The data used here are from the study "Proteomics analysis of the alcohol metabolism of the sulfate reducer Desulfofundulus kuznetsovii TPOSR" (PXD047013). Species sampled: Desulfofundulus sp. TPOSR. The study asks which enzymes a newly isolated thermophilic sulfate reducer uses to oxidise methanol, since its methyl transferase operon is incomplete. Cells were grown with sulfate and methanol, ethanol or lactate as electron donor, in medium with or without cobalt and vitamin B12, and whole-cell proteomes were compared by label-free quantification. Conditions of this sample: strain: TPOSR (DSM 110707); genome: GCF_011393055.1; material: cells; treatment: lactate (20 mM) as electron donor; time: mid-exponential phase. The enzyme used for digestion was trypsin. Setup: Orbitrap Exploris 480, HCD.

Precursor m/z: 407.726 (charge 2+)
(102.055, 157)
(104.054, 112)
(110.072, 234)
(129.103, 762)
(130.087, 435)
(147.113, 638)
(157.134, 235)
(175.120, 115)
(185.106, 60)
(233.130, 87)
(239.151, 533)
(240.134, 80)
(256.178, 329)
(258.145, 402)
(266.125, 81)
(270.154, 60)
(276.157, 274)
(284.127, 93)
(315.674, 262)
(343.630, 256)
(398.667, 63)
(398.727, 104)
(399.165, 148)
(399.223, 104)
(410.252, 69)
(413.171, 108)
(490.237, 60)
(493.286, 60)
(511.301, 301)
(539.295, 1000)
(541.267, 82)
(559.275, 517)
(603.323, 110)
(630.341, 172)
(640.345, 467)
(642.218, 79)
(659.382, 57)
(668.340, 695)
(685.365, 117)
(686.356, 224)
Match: VRPGEEK, 0.95
Formula: C34H59N11O12; Intensity explained: 71%; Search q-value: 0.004; Protein: Sporulation-control protein (SAMN02745219_00241, A0A1M6ARB1); Measured neutral mass: 813.437 Da; Residues whose order the peaks leave open: V1-R2, P3-G4
Fragment assignments: 147.113 is y1, 276.157 is y2, 559.275 is y5, 256.178 is b2, 410.252 is b4, 539.295 is b5, 270.154 is b5(2+), 668.340 is b6, 129.103 is y1-H2O, 130.087 is y1-NH3, 258.145 is y2-H2O, 541.267 is y5-H2O, 239.151 is b2-NH3, 511.301 is a5, 640.345 is a6, 284.127 is int(PGE), 413.171 is int(PGEE), 102.055 is immonium E